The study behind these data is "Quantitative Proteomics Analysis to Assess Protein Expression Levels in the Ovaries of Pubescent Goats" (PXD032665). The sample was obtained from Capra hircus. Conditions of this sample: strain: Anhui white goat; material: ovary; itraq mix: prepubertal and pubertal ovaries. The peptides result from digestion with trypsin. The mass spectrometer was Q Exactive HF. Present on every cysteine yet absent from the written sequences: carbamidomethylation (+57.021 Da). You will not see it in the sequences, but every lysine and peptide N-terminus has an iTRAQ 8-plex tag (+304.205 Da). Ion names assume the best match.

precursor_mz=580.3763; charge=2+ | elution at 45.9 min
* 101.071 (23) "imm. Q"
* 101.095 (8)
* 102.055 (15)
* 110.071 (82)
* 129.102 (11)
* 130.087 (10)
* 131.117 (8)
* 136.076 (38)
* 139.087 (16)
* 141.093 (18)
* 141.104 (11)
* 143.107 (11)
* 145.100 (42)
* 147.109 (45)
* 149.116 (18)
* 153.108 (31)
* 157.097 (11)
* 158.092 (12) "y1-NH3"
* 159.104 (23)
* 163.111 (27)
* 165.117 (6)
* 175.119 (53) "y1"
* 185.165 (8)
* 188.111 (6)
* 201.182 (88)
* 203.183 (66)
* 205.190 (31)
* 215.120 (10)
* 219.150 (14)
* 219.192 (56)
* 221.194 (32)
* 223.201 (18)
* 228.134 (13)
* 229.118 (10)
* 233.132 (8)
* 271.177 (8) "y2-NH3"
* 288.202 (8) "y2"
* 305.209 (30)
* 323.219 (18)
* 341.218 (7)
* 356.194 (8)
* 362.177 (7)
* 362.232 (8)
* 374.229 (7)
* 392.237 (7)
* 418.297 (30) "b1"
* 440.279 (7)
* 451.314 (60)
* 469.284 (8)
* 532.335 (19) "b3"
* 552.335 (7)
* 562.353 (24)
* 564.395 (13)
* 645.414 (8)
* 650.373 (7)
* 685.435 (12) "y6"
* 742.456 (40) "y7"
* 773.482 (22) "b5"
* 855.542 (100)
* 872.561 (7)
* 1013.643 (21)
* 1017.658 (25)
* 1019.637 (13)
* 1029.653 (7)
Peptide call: LGGLQVLR [almost certain]
Modified residues: only the fixed ones | Theoretical neutral mass: 1158.7391 Da | Share of listed intensity explained: 16% | Cleavages seen: 6 of 7